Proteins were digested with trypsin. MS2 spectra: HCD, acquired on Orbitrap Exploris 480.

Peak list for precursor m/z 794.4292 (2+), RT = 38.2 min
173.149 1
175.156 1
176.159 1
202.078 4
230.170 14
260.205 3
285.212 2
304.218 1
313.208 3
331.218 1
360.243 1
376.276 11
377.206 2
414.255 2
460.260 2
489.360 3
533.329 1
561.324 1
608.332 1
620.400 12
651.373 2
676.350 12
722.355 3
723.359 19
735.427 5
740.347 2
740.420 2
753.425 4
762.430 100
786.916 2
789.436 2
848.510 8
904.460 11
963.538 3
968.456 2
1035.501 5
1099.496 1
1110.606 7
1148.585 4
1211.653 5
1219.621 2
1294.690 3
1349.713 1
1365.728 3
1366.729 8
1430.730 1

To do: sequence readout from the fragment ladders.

The 2+ precursor ion, m/z 794.4292, has neutral mass 1586.844 Da.

In the y series, reading runs from the C-terminus and begins at water plus a proton (19.018):
y1 376.276: +357.258 = K(+229.16)
y2 489.360: +113.084 = L/I
y3 620.400: +131.040 = M
y4 735.427: +115.027 = D
y5 848.510: +113.083 = L/I
y6 963.538: +115.028 = D
y7 1110.606: +147.068 = F
y8 1211.653: +101.047 = T
Taking the last y ion from MH+ leaves 376.20 = M(+15.99) with the terminal +229.16

b ions read from the N-terminal end; the starting point is a proton (1.007):
b1 377.206: +376.199 = M(+15.99) with the terminal +229.16
b? 740.347: +363.141 = residues not identified by this step
b? 968.456: +228.109 = maybe D + L/I, or E + V, or M + P; order not shown
b? 1099.496: +131.040 = M
From the last b ion up to MH+ less water: 470.34 = maybe K(+229.16) + L/I; order not shown

(tmt)-M(ox)TFDIDMIK(tmt), calculated mass 1586.845 Da, is the peptide that was matched. The steps do not tell L from I, so the letters chosen there are not shown by the ladders.

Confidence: high
What each peak is:
p-CH4SO 2+: 762.43
cleaved tag: 230.17
y3: 620.40
b4-CH4SO: 676.35
y1: 376.28
b6-CH4SO: 904.46
y5: 848.51
y7: 1110.61
y4: 735.43
b7-CH4SO: 1035.50
y8: 1211.65
b8-CH4SO: 1148.59
y2: 489.36
y6: 963.54
b6: 968.46
b1: 377.21
b2-CH4SO: 414.26
b4: 740.35
b5-CH4SO: 789.44
b3-CH4SO: 561.32
b7: 1099.50